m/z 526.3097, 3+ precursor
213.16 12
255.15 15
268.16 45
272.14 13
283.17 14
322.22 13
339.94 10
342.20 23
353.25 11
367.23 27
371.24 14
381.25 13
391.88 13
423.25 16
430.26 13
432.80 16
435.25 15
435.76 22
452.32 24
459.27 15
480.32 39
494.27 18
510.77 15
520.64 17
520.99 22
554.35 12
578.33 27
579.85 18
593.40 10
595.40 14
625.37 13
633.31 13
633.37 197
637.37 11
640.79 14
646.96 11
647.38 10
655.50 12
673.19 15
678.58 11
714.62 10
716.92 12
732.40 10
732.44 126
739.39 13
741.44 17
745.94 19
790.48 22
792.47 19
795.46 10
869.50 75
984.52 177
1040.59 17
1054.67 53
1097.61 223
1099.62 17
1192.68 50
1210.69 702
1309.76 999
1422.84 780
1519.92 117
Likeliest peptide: GPLVILDHVK(hib)FPR (highly likely, 90%)
Modified residues: hydroxyisobutyrylation on K10; Formula: C75H121N19O18; Explained intensity: 84%; Protein's organism: Mus musculus; Observed mass: 1575.907 Da; Termini: one end was not made by the enzyme; Order taken from the database: F11-R13
Explained peaks: [(213.16, "internal LV"), (255.15, "y2-NH3"), (367.23, "b4"), (423.25, "b8++"), (435.25, "y6++"), (452.32, "a5"), (480.32, "b5"), (520.64, "precursor-NH3+++"), (579.85, "b10++"), (593.40, "b6"), (633.37, "y4"), (732.44, "y5"), (869.50, "y6"), (984.52, "y7"), (1097.61, "y8"), (1192.68, "y9-H2O"), (1210.69, "y9"), (1309.76, "y10"), (1422.84, "y11"), (1519.92, "y12")]

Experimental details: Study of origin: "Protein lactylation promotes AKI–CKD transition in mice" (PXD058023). Sample source (organism): Mus musculus. Sample conditions: material: kidney. The proteins underwent trypsin digestion. MS used: timsTOF Pro. Fragments with a clear isotope pattern were recalculated as singly charged ions.